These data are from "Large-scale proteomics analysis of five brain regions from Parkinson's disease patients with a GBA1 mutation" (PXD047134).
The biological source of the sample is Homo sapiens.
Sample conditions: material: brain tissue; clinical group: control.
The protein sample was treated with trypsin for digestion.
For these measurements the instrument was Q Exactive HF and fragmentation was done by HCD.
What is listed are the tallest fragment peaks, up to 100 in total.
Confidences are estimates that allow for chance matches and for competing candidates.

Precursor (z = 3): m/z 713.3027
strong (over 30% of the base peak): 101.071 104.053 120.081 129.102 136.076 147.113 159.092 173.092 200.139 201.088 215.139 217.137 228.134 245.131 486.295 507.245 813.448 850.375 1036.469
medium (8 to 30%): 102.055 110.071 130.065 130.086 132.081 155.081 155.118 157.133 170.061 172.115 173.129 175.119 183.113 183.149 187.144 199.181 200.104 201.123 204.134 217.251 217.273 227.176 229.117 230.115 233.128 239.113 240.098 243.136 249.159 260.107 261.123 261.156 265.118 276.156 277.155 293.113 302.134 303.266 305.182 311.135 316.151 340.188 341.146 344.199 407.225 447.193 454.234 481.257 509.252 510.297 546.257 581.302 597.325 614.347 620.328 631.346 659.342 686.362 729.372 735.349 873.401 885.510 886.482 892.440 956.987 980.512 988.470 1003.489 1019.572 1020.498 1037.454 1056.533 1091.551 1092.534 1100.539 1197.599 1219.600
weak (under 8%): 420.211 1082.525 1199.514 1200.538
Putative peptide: AEYEFDSPYWDDISDSAK
Certainty: very high
PTMs: none
Molecular formula: C96H128N20O36
Calculated monoisotopic mass: 2136.8800 Da
Explained intensity: 35%
Cleavages seen: 10 of 17
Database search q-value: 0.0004
Order not fixed by the main ion series: A1-E2, Y3-P8, S16-A17
Assignments: 147.113 is y1, 305.182 is y3, 420.211 is y4, 507.245 is y5, 620.328 is y6, 735.349 is y7, 850.375 is y8, 1036.469 is y9, 1199.514 is y10, 201.088 is b2, 129.102 is y1-H2O, 130.086 is y1-NH3, 200.139 is y2-H2O, 201.123 is y2-NH3, 173.092 is a2, 316.151 is int. DIS, 102.055 is immonium E, 120.081 is immonium F, 136.076 is immonium Y, 159.092 is immonium W